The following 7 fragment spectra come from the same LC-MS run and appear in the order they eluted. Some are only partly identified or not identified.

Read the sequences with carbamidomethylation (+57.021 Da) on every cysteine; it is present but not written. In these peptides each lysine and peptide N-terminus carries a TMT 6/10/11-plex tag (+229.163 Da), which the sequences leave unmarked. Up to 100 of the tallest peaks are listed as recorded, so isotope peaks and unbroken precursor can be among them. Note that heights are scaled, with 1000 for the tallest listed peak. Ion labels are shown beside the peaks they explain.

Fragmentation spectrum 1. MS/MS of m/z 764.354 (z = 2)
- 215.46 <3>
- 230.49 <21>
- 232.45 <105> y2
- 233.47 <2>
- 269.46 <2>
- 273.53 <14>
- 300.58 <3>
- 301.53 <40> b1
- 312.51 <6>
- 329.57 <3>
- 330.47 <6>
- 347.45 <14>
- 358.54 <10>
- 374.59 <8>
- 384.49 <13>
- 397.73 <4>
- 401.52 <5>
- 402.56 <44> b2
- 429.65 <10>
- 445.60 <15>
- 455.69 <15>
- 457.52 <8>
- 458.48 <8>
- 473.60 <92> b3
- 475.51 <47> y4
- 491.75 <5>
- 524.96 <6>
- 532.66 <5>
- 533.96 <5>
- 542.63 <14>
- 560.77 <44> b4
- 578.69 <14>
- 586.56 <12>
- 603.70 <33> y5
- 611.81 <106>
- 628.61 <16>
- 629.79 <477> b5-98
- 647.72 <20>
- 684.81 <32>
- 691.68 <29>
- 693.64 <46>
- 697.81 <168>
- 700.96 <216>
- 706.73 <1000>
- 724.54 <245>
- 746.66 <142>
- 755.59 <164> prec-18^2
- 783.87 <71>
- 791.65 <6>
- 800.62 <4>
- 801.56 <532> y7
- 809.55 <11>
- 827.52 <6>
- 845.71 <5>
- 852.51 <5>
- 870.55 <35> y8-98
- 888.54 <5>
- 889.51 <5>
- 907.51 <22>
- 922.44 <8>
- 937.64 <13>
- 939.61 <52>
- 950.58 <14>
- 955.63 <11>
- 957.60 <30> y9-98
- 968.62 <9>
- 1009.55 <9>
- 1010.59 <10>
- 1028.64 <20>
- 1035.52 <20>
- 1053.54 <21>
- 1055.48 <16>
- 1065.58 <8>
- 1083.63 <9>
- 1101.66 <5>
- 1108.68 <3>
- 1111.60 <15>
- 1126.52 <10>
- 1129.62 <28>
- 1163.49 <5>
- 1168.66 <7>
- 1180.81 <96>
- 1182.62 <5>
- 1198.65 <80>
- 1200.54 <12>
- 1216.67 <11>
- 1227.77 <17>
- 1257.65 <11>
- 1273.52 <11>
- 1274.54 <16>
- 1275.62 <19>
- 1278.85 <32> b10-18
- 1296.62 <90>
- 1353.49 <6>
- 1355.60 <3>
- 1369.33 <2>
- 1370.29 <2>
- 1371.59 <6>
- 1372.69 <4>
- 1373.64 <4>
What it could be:
  ATASS[Phospho]PTQQDGR	strong, 95%
Elemental formula: C55[13C]4H100N18[15N]O26P; Bonds covered: 8 of 11; Protein's organism: Homo sapiens; Neutral mass: 1526.693 Da

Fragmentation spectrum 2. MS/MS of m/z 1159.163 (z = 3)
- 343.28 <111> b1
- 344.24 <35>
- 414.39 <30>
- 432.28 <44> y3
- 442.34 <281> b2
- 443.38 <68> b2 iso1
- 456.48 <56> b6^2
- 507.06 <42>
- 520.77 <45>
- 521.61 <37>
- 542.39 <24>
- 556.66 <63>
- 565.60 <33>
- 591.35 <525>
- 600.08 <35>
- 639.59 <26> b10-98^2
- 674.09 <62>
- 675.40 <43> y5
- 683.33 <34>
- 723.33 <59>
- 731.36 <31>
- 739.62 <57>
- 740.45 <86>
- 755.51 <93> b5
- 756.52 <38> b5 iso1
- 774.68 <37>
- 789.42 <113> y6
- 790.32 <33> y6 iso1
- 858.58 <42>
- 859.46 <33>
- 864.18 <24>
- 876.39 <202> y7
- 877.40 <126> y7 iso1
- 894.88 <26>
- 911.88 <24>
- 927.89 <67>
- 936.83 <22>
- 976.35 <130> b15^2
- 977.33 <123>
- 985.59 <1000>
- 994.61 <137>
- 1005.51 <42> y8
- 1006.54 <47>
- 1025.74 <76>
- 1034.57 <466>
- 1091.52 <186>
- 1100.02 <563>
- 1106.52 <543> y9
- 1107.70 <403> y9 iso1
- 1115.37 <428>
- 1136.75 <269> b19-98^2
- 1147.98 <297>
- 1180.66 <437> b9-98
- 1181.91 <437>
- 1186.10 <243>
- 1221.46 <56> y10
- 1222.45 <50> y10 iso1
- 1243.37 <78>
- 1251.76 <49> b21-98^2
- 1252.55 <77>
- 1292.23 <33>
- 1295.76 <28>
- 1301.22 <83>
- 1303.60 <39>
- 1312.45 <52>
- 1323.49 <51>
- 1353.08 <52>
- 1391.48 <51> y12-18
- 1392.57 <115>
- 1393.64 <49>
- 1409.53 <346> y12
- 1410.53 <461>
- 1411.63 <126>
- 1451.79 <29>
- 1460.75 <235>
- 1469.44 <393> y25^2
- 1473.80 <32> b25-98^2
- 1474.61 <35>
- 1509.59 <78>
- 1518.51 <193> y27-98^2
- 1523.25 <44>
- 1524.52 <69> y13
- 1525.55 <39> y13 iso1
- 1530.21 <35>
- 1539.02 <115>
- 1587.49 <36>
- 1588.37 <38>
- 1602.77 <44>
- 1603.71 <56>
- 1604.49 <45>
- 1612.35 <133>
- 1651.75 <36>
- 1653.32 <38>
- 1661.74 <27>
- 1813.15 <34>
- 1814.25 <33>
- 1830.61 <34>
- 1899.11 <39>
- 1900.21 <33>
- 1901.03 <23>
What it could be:
  LVPSEREAS[Phospho]PSNSCQDSTDTESNNEEQR	weak, 50%
  LVPSEREASPS[Phospho]NSCQDSTDTESNNEEQR	very weak, 35%
  LVPSEREASPSNS[Phospho]CQDSTDTESNNEEQR	very weak, 10%
Localization is not certain.
Protein's organism: Homo sapiens; Neutral mass: 3474.467 Da

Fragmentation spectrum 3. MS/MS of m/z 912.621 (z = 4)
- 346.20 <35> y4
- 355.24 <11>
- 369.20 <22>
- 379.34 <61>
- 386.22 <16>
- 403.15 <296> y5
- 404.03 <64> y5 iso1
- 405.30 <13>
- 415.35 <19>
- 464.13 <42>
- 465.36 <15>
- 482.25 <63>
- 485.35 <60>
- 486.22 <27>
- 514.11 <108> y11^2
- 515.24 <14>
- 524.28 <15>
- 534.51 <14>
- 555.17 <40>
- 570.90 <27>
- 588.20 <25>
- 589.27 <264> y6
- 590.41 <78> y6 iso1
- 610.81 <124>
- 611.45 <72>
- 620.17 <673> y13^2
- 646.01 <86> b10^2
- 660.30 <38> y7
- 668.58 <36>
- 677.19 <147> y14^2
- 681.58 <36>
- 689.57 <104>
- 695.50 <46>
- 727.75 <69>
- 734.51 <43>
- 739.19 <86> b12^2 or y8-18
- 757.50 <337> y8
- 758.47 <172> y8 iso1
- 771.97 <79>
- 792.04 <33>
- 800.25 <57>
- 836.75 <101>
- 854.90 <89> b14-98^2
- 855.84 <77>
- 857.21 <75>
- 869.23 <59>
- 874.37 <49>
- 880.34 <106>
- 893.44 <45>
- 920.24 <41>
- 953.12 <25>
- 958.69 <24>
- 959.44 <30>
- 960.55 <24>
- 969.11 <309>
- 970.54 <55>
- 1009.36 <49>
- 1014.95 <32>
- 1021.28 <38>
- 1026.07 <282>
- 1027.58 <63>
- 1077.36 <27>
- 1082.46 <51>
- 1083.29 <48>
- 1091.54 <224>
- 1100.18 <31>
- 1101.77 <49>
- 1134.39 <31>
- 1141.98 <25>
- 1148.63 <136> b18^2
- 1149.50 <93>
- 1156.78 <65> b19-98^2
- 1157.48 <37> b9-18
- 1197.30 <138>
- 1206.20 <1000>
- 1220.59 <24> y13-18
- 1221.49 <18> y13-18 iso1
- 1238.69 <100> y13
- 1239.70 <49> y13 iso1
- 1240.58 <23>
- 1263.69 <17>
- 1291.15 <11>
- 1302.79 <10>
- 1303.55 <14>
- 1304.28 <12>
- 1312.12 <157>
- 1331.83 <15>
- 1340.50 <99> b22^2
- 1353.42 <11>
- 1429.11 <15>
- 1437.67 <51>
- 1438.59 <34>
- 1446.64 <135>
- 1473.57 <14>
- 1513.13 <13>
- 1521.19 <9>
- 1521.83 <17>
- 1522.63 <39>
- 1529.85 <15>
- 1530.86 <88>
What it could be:
  GQPGPNHEEDADS[Phospho]YENMDNPDGPDPAWGGGGR	strong, 85%
  GQPGPNHEEDADSY[Phospho]ENMDNPDGPDPAWGGGGR	very weak, 10%
Localization is not certain.
Elemental formula: C145[13C]4H213N43[15N]O60PS; Bonds covered: 10 of 31; Protein's organism: Homo sapiens; Neutral mass: 3646.455 Da

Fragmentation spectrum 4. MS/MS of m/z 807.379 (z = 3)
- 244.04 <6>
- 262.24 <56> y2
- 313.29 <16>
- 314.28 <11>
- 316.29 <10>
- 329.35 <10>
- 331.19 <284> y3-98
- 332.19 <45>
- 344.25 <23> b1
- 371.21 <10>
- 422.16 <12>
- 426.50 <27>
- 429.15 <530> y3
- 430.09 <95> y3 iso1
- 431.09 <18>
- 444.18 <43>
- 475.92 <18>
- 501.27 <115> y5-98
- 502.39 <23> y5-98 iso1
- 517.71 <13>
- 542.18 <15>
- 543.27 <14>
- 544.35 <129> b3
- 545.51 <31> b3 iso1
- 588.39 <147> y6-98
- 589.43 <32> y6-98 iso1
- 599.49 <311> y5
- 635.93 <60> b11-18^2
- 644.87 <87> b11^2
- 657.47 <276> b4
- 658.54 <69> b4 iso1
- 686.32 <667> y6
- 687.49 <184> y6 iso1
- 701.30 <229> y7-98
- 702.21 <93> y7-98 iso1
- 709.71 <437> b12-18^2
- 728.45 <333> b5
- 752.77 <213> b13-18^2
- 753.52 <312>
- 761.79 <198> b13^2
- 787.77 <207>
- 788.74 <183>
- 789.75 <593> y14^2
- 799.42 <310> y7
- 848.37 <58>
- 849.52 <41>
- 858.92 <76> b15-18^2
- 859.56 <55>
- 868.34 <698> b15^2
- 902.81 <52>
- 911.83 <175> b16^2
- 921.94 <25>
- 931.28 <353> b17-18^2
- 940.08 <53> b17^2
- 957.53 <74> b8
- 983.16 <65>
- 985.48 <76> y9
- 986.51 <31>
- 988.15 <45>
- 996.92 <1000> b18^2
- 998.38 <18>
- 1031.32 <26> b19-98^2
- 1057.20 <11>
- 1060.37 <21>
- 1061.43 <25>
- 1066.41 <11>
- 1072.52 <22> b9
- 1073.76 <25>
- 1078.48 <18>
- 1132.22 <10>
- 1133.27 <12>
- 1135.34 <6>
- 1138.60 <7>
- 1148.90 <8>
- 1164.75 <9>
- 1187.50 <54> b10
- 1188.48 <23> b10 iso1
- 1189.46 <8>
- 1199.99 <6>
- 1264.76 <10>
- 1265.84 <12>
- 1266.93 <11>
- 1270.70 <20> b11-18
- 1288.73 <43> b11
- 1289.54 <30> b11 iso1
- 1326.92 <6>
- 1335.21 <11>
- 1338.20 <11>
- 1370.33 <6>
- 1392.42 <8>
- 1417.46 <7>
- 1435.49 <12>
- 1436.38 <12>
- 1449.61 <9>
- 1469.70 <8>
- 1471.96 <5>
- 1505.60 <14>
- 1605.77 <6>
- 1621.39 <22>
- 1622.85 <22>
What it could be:
  NSLLAGGDDDTM[Oxidation]SVISGIS[Phospho]SR	weak, 55%
  NSLLAGGDDDTM[Oxidation]SVISGISS[Phospho]R	weak, 40%
Localization is not certain.
Protein's organism: Homo sapiens; Neutral mass: 2419.115 Da

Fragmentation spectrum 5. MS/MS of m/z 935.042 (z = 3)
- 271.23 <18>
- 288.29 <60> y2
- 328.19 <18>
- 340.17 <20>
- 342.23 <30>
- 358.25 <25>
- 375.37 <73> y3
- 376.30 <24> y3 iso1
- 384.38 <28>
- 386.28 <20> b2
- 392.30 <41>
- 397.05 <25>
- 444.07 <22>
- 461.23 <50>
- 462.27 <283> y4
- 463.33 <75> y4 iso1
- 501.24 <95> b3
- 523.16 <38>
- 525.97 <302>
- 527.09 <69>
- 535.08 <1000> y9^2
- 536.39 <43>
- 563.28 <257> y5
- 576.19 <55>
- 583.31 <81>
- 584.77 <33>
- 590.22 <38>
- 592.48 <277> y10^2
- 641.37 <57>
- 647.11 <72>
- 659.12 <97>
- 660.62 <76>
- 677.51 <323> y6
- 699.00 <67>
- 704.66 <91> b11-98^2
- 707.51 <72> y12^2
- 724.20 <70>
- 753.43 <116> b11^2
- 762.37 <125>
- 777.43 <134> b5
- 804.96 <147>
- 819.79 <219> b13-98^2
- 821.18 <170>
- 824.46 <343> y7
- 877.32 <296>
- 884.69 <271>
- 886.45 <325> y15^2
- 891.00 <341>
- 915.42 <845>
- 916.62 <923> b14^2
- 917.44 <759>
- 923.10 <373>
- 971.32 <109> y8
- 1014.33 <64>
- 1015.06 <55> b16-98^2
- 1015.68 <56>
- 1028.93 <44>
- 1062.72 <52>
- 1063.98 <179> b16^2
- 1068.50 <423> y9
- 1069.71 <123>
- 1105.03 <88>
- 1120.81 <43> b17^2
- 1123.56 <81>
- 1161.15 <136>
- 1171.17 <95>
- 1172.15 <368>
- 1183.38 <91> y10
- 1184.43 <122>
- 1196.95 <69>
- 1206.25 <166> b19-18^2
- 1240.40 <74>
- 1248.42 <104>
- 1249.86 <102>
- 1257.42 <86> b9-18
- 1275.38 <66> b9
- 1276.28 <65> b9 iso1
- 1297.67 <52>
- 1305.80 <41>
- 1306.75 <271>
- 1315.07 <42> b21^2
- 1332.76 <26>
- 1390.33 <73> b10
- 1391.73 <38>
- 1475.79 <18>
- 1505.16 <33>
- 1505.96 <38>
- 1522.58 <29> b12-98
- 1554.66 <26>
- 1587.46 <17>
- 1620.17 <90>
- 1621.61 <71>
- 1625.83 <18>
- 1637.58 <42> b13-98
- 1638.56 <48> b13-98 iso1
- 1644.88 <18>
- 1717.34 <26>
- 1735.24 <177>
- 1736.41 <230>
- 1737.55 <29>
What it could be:
  GVDFES[Phospho]SEDDDDDPFM[Oxidation]NTSSLR	weak, 50%
  GVDFESS[Phospho]EDDDDDPFM[Oxidation]NTSSLR	weak, 45%
Localization is not certain.
Protein's organism: Homo sapiens; Neutral mass: 2802.104 Da

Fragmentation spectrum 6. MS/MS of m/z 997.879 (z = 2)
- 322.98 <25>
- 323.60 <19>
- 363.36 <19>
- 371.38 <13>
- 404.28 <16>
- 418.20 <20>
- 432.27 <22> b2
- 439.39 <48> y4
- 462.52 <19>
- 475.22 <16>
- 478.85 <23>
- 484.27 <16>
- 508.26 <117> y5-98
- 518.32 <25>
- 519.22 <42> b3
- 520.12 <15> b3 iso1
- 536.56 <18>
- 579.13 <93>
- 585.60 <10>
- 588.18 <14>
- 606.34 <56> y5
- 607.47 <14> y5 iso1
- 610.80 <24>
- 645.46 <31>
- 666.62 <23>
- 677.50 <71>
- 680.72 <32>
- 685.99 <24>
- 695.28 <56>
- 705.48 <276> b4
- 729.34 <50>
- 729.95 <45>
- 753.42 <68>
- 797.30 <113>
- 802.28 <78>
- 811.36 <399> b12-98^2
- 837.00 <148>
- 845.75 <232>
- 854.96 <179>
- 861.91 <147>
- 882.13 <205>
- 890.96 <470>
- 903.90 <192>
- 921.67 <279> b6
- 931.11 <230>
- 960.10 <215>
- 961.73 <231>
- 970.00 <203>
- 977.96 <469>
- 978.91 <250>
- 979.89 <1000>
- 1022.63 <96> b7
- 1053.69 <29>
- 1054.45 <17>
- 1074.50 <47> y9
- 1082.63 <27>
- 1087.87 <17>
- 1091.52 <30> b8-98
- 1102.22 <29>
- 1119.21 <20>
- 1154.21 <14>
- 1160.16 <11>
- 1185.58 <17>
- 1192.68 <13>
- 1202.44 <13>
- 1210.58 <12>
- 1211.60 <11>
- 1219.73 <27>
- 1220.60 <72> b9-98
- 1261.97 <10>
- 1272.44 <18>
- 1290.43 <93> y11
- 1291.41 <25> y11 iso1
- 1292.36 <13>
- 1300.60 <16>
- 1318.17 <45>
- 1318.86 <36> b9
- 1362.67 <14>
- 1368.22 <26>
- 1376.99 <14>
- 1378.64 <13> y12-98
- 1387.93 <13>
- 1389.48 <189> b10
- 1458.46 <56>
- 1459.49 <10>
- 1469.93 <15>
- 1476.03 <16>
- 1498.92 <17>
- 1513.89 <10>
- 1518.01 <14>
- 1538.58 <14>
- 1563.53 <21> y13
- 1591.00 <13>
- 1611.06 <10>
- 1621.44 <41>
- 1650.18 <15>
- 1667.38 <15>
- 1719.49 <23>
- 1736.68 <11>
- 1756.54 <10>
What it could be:
  DSSWSETS[Phospho]EAS[Phospho]YSGL	moderate, 75%
  DSSWSET[Phospho]SEAS[Phospho]YSGL	very weak, 20%
Localization is not certain.
Protein's organism: Homo sapiens; Neutral mass: 1993.743 Da

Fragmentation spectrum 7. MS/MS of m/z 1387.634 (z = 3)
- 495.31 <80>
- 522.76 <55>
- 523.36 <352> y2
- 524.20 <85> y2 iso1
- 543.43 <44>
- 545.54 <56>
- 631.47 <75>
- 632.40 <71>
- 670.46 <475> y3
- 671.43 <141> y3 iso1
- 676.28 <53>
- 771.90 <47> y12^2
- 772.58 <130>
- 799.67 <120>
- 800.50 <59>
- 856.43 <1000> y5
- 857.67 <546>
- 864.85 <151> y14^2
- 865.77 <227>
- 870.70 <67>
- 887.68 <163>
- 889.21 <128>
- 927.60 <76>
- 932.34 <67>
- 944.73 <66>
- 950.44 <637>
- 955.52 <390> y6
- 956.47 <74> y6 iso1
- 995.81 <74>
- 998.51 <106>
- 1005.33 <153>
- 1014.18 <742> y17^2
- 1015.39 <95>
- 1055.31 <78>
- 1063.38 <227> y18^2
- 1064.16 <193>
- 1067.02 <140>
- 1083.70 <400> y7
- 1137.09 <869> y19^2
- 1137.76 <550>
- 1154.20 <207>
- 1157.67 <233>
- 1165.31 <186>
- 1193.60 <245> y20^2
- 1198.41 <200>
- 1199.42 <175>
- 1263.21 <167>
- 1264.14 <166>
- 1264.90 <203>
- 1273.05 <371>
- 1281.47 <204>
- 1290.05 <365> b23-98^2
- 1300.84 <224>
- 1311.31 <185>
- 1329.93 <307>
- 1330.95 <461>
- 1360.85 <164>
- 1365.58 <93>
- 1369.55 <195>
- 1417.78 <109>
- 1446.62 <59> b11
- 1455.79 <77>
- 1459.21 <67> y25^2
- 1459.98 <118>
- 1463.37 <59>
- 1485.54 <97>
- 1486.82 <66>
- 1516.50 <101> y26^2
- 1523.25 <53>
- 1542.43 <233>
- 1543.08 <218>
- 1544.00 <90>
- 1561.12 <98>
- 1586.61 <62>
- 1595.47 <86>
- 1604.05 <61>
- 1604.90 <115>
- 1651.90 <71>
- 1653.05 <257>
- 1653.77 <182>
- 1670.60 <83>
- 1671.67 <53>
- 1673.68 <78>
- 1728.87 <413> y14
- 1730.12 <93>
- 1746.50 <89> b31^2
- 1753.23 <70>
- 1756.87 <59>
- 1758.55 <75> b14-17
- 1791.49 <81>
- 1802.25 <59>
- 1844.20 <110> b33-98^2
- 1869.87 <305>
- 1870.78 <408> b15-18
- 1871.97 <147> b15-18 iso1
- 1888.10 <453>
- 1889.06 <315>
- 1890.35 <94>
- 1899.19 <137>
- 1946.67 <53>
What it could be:
  TDADS[Phospho]ESDNSDNNTIFVQGLGEGVSTDQVGEFFK	moderate, 65%
  TDADSES[Phospho]DNSDNNTIFVQGLGEGVSTDQVGEFFK	very weak, 20%
  TDADSESDNS[Phospho]DNNTIFVQGLGEGVSTDQVGEFFK	very weak, 5%
  T[Phospho]DADSESDNSDNNTIFVQGLGEGVSTDQVGEFFK	very weak, 5%
Localization is not certain.
Protein's organism: Homo sapiens; Neutral mass: 4159.880 Da

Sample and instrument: Species of origin: Homo sapiens. The proteins underwent trypsin digestion. The experiment used Orbitrap Fusion Lumos as its mass spectrometer. The fragment scans are low resolution (about ±0.5 m/z).